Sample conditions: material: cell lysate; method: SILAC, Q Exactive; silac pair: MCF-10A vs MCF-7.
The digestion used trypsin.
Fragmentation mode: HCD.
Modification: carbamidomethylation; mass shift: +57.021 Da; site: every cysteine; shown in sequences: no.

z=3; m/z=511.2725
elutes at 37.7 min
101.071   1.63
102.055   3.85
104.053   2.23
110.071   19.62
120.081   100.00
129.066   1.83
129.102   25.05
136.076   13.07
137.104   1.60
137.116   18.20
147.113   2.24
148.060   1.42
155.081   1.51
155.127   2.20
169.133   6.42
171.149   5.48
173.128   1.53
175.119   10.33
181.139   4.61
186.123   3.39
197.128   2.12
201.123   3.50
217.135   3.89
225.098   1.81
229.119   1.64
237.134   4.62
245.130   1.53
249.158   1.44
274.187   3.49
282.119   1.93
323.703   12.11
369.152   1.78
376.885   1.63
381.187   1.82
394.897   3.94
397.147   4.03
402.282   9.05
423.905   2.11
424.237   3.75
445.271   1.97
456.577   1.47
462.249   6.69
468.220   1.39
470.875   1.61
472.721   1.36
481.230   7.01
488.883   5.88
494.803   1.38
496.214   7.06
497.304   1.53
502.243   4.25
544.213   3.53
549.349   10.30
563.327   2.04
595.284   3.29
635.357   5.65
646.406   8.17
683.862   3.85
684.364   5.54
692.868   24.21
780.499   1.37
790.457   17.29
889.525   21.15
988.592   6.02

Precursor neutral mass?
Applying (m/z − 1.00728) × 3 yields 1530.796 Da.

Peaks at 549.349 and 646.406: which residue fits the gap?
A difference of 97.057 is observed; it matches proline (P), residue mass 97.053.

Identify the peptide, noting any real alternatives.
FN[Deamidated]GSHVVGSPFKVR
Confidence in the match: secure, 99%
Other candidates: nothing close

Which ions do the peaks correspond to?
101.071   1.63 [n/a]
102.055   3.85 [n/a]
104.053   2.23 [n/a]
110.071   19.62 [immonium H]
120.081   100.00 [immonium F]
129.066   1.83 [n/a]
129.102   25.05 [n/a]
136.076   13.07 [n/a]
137.104   1.60 [n/a]
137.116   18.20 [n/a]
147.113   2.24 [n/a]
148.060   1.42 [n/a]
155.081   1.51 [n/a]
155.127   2.20 [n/a]
169.133   6.42 [n/a]
171.149   5.48 [n/a]
173.128   1.53 [n/a]
175.119   10.33 [y_1]
181.139   4.61 [n/a]
186.123   3.39 [n/a]
197.128   2.12 [n/a]
201.123   3.50 [n/a]
217.135   3.89 [int PF-CO]
225.098   1.81 [int SH]
229.119   1.64 [n/a]
237.134   4.62 [int HV]
245.130   1.53 [int PF]
249.158   1.44 [n/a]
274.187   3.49 [y_2]
282.119   1.93 [int GSH]
323.703   12.11 [y_5++]
369.152   1.78 [n/a]
376.885   1.63 [n/a]
381.187   1.82 [int GSHV]
394.897   3.94 [n/a]
397.147   4.03 [int N[Deamidated]GSH]
402.282   9.05 [y_3]
423.905   2.11 [y_12+++]
424.237   3.75 [n/a]
445.271   1.97 [n/a]
456.577   1.47 [n/a]
462.249   6.69 [y_13+++]
468.220   1.39 [n/a]
470.875   1.61 [n/a]
472.721   1.36 [n/a]
481.230   7.01 [n/a]
488.883   5.88 [n/a]
494.803   1.38 [y_9++]
496.214   7.06 [n/a]
497.304   1.53 [n/a]
502.243   4.25 [n/a]
544.213   3.53 [b_5]
549.349   10.30 [y_4]
563.327   2.04 [y_10++]
595.284   3.29 [n/a]
635.357   5.65 [y_12++]
646.406   8.17 [y_5]
683.862   3.85 [y_13-H2O++]
684.364   5.54 [y_13-H2O++ 13C]
692.868   24.21 [y_13++]
780.499   1.37 [n/a]
790.457   17.29 [y_7]
889.525   21.15 [y_8]
988.592   6.02 [y_9]